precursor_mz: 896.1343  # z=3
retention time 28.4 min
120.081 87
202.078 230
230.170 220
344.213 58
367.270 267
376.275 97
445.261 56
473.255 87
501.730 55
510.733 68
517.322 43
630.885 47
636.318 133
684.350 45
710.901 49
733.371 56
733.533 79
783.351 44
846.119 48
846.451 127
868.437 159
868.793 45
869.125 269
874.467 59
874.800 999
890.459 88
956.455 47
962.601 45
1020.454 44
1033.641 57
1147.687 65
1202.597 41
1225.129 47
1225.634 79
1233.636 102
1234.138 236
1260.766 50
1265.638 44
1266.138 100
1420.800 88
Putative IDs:
- (tmt)-NEM(ox)QGNTFVC(cam)LNANDK(tmt)K(tmt) (confidence 0.99)
Chemical formula: C105[13C]12H191N28[15N]3O36S2
Precursor error: -0.5 ppm
Matched intensity: 57%
Backbone bonds with an ion: 10 of 16
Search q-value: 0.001
Annotation:
mz,ion
376.275,y1
733.533,y2
367.270,y2^2
962.601,y4
1033.641,y5
517.322,y5^2
1147.687,y6
1260.766,y7
630.885,y7^2
1420.800,y8
710.901,y8^2
344.213,b1
473.255,b2
1020.454,b7
684.350,b4-64
1202.597,b9-64
445.261,a2
874.800,precursor-64^3
890.459,precursor-17^3
120.081,imm F
230.170,tag ion

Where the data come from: Species: Chryseobacterium sp. P567. Conditions of this sample: strain: WX1; material: cells; time: 24 h; medium: doxycycline degradation medium. enzyme=trypsin. Mass spectrometer: Orbitrap Exploris 480. Fragmentation method: HCD.